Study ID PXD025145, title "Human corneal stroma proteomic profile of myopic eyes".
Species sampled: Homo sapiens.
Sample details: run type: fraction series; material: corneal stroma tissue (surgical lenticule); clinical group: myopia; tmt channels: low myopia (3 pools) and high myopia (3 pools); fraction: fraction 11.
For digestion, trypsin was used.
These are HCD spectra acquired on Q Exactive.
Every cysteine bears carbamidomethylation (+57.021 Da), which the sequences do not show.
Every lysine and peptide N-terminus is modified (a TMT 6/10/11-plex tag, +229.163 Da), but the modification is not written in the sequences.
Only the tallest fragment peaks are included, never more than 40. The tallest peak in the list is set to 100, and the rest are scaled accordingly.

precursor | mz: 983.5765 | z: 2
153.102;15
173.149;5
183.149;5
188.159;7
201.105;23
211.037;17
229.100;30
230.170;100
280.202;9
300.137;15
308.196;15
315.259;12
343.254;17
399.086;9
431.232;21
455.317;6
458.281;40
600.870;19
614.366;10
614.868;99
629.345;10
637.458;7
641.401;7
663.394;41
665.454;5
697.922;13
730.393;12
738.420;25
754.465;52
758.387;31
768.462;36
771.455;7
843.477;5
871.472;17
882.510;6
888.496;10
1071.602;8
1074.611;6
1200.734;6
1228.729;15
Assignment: LDGNEIKPPIPMAL [very strong]
Formula: C84[13C]8H154N18[15N]2O24S; Theoretical neutral mass: 1965.1375 Da; Mass error: +0.5 ppm; Backbone bonds with an ion: 9 of 13; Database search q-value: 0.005; Observed mass: 1965.138 Da
Explained peaks:
- int PM-CO, 201.105
- int PM, 229.100
- whole tag, 230.170
- int PMA, 300.137
- int PPI, 308.196
- a(1), 315.259
- b(1), 343.254
- y(4), 431.232
- int KP, 455.317
- b(2), 458.281
- b(7)^2, 614.868
- b(4), 629.345
- b(8)^2, 663.394
- int IKPP, 665.454
- a(5), 730.393
- y(7), 738.420
- b(5), 758.387
- b(10)^2, 768.462
- a(6), 843.477
- b(6), 871.472
- b(12)^2, 882.510
- a(7), 1200.734
- b(7), 1228.729